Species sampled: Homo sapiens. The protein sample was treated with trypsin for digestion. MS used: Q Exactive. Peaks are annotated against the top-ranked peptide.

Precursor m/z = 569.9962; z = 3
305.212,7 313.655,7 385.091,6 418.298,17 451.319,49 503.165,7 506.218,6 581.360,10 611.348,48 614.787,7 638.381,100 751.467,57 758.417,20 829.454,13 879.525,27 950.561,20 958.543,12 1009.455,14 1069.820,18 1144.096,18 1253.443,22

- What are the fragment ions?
  451.319: y1 +K[TMTpro]; 611.348: y2 +C[Carbamidomethyl]; 758.417: y3 +F; 829.454: y4 +A; 418.298: b1 +[TMTpro]-L; 581.360: b2 +Y; 638.381: b3 +G; 751.467: b4 +I; 879.525: b5 +Q; 950.561: b6 +A; 305.212: cleaved tag

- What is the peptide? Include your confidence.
  [TMTpro]-LYGIQAFC[Carbamidomethyl]K[TMTpro]
P(correct): 0.99

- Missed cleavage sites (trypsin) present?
  No.

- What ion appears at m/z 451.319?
  That peak, m/z 451.319, is y1: the last residue (K), charge 1+.

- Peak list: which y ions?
  y1, y2, y3 and y4.

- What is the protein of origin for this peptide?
  GrpE protein homolog 1, mitochondrial (GRPEL1, Q9HAV7), residues 101 to 109.